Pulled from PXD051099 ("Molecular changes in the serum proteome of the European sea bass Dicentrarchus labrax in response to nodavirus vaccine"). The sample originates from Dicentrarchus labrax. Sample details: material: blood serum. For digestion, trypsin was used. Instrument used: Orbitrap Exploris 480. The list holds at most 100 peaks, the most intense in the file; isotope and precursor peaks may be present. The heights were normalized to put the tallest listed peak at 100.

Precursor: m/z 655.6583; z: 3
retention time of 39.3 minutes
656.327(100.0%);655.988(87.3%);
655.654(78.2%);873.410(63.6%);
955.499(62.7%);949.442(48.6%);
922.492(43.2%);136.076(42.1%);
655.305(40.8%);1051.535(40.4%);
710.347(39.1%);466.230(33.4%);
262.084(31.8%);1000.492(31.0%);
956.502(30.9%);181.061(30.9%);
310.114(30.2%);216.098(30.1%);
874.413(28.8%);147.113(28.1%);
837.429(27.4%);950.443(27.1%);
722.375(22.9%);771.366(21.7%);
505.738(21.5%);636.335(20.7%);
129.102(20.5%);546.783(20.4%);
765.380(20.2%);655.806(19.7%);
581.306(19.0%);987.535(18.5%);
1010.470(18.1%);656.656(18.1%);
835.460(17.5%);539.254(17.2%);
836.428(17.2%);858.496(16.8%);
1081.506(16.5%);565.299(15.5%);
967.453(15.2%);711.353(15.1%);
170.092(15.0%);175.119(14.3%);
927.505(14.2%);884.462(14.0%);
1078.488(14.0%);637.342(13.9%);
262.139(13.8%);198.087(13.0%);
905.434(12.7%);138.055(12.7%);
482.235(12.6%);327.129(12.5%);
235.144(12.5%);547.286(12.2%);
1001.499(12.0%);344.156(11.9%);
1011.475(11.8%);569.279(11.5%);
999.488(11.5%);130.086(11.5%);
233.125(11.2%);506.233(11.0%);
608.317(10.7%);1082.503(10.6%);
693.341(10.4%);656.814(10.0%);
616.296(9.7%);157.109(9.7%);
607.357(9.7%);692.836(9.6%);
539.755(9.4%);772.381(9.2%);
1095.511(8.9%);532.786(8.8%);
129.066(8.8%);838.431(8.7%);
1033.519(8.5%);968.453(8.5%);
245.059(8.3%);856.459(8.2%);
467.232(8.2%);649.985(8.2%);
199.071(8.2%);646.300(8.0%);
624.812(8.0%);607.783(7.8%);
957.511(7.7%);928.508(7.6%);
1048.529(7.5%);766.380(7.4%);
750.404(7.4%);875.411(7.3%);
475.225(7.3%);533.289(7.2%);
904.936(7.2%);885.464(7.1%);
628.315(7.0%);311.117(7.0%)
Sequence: RPPEQYIAHYEVSYGR, high
Modifications: none | Molecular formula: C89H129N25O26 | Theoretical neutral mass: 1963.9541 Da | Precursor mass error: -0.5 ppm | Intensity explained: 44% | Bonds covered: 9 of 15 | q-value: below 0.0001 | Species: Dicentrarchus labrax | Neutral mass: 1963.953 Da
Labelled peaks: [(175.119, "y1"), (482.235, "y4"), (581.306, "y5"), (710.347, "y6"), (873.410, "y7"), (1010.470, "y8"), (505.738, "y8++"), (1081.506, "y9"), (904.936, "y15++"), (608.317, "b5"), (884.462, "b7"), (955.499, "b8"), (546.783, "b9++"), (628.315, "b10++"), (692.836, "b11++"), (157.109, "y1-H2O"), (927.505, "a8"), (649.985, "precursor-NH3+++"), (655.654, "precursor+++"), (136.076, "immonium Y"), (547.286, "b9++ isotope"), (655.988, "precursor+++ isotope"), (656.327, "precursor+++ 2nd isotope"), (656.656, "precursor+++ 3rd isotope"), (693.341, "b11++ isotope"), (711.353, "y6 isotope"), (874.413, "y7 isotope"), (875.411, "y7 2nd isotope"), (885.464, "b7 isotope"), (905.434, "y15++ isotope"), (928.508, "a8 isotope"), (956.502, "b8 isotope"), (957.511, "b8 2nd isotope"), (1011.475, "y8 isotope"), (1082.503, "y9 isotope")]